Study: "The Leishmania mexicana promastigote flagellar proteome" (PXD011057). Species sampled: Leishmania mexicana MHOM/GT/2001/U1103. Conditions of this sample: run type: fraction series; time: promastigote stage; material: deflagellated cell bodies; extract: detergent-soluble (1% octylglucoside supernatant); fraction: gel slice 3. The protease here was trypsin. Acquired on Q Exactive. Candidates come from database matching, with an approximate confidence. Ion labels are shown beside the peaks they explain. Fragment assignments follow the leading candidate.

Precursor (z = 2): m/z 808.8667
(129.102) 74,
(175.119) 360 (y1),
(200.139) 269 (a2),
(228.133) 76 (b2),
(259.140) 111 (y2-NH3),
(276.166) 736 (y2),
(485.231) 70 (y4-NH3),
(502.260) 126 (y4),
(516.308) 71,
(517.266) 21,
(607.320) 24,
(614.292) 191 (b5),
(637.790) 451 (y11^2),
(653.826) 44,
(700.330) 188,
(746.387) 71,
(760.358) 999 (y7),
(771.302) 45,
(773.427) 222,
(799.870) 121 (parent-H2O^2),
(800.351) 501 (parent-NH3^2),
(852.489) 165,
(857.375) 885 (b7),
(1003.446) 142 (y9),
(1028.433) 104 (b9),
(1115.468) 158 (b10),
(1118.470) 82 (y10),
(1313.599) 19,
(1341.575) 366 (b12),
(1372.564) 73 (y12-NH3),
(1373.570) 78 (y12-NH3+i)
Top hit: NIDRDQDGNSPETR [99%]
Mods: none; Matched intensity: 86%; From protein: Uncharacterized protein (LMXM_31_0950, E9B2L9); Protein positions: 397-410; Order taken from the database: N1-I2, Q6-D7, G8-N9, P11-E12